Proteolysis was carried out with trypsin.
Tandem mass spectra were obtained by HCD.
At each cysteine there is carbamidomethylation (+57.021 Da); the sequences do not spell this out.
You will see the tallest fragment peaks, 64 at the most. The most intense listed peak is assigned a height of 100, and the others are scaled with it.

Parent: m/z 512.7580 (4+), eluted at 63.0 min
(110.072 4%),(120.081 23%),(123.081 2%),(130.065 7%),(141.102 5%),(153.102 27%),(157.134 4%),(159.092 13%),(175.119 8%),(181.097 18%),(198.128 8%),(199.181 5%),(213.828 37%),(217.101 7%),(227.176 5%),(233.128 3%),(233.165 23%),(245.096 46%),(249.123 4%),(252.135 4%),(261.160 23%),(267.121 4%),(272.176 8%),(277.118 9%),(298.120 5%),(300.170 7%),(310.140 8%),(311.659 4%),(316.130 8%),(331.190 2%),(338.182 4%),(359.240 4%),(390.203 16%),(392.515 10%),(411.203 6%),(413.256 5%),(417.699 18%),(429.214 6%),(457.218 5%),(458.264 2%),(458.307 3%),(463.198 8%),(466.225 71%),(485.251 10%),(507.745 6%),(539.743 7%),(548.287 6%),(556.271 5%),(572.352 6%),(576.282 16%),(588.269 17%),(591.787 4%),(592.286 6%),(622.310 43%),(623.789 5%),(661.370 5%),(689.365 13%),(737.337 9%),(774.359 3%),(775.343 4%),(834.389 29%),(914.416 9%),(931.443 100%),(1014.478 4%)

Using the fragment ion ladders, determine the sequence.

A neutral mass of 2047.003 Da follows from the precursor at m/z 512.7580 with charge 4+.

y series from the C-terminal end, starting value H2O + H+ (19.018):
y1 175.119: +156.101 = R
y2 338.182: +163.063 = Y
y3 485.251: +147.069 = F
y4 622.310: +137.059 = H
y5 737.337: +115.027 = D
y6 834.389: +97.052 = P
y7 931.443: +97.054 = P
From the last y ion up to MH+: 1116.57 = an open gap

Reading from the N-terminal end, the b series starts at a proton (1.007):
b2 261.160: +260.153 = a gap (could be F + L/I, in either order)
b3 390.203: +129.043 = E
b4 576.282: +186.079 = W
b5 689.365: +113.083 = L/I

b 689.365 plus y 931.443 differs from the neutral mass plus two protons by 428.21 = an open gap

Sequence with mass gaps: (260.153 Da)EWL(428.21 Da)PPDHFYR. L = Leu or Ile.

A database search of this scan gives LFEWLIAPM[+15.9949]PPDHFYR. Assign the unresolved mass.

Gap 260.153 -> LF (260.152)
Gap 428.21 -> IAPM[+15.9949] (428.209)
Whole peptide: calculated 2047.003 Da, measured 2047.003.

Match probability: 99%
Peak labels:
m/z 175.119: y1 +R
m/z 338.182: y2 +Y
m/z 485.251: y3 +F
m/z 622.310: y4 +H
m/z 311.659: y4(2+)
m/z 737.337: y5 +D
m/z 834.389: y6 +P
m/z 417.699: y6(2+)
m/z 931.443: y7 +P
m/z 466.225: y7(2+)
m/z 539.743: y8(2+) +M[+15.9949]
m/z 588.269: y9(2+) +P
m/z 392.515: y9(3+)
m/z 623.789: y10(2+) +A
m/z 261.160: b2 +LF
m/z 390.203: b3 +E
m/z 576.282: b4 +W
m/z 689.365: b5 +L
m/z 914.416: y7-NH3
m/z 457.218: y7-H2O(2+)
m/z 1014.478: y8-CH4SO
m/z 507.745: y8-CH4SO(2+)
m/z 556.271: y9-CH4SO(2+)
m/z 591.787: y10-CH4SO(2+)
m/z 233.165: a2
m/z 548.287: a4
m/z 661.370: a5
m/z 199.181: internal LI-CO
m/z 217.101: internal PM[+15.9949]-CO
m/z 227.176: internal LI
m/z 245.096: internal PM[+15.9949]
m/z 249.123: internal FE-CO
m/z 272.176: internal WL-CO
m/z 277.118: internal FE
m/z 298.120: internal EW-H2O
m/z 300.170: internal WL
m/z 310.140: internal PPD
m/z 316.130: internal EW
m/z 411.203: internal EWL-H2O
m/z 413.256: internal WLI
m/z 429.214: internal EWL
m/z 463.198: internal FEW
m/z 110.072: immonium H
m/z 120.081: immonium F
m/z 159.092: immonium W